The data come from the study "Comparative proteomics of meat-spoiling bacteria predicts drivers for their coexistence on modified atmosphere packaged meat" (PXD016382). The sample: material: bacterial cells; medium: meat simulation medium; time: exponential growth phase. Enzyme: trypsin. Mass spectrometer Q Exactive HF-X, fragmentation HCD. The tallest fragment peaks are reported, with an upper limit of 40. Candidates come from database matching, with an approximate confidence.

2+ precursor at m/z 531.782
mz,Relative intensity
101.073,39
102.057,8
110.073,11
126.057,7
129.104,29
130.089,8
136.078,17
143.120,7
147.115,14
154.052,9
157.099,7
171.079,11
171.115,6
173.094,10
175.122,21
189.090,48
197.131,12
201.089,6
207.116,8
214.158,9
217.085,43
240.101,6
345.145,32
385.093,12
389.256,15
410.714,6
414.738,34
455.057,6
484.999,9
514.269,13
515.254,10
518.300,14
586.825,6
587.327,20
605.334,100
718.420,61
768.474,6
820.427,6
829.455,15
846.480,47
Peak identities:
imm(Q) 101.073
imm(E) 102.057
y1 175.122
a2 189.090
b2 217.085
b3 345.145
y3 389.256
y7-H2O 2+ 414.738
y4 518.300
y5-H2O 587.327
y5 605.334
y6 718.420
y7-NH3 829.455
y7 846.480
Candidate: SEQISETIR (0.99)
Formula: C43H75N13O18 | Bond coverage: 6 of 8 | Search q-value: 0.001 | Source protein: UPF0210 protein RAK27_07590 (RAK27_07590, A0AAW9K5K6) | Position in protein: 3-11 | Protein's organism: Carnobacterium maltaromaticum | Order not shown by the fragments: S1-E2, T7-I8